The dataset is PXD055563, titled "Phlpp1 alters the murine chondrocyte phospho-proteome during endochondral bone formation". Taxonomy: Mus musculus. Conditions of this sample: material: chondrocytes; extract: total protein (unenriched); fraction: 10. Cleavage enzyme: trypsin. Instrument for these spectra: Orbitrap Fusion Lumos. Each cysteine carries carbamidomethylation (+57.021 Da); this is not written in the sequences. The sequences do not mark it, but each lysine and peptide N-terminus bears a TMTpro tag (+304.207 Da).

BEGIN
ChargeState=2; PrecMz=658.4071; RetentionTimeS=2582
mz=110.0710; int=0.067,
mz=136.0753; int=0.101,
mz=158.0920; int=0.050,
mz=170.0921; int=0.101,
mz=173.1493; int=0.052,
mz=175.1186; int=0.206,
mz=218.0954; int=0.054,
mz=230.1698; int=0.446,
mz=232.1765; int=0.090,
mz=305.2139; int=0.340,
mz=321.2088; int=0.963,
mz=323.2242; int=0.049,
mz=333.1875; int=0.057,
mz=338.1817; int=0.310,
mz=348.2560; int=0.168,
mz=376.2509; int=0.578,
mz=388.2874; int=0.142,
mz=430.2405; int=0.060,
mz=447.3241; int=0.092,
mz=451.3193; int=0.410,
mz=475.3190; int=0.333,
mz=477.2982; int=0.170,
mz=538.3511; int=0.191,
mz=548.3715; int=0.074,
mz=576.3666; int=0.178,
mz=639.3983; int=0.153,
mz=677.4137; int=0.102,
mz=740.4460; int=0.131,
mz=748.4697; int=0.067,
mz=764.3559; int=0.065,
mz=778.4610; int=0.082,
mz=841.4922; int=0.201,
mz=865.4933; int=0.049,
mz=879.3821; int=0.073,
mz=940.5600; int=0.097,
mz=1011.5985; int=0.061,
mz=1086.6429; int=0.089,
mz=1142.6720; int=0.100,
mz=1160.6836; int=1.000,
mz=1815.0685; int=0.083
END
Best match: AVTTTSK (99%)
Explained intensity: 42% | Backbone bonds with an ion: 6 of 6 | Neutral mass: 1314.800 Da | Order not fixed by the main ion series: none
Annotated peaks: intact tag (305.2139), a(1)+ (348.2560), b(1)+ (376.2509), a(2)+ (447.3241), y(1)+ (451.3193), b(2)+ (475.3190), y(2)+ (538.3511), a(3)+ (548.3715), b(3)+ (576.3666), y(3)+ (639.3983), b(4)+ (677.4137), y(4)+ (740.4460), b(5)+ (778.4610), y(5)+ (841.4922), b(6)+ (865.4933), y(6)+ (940.5600)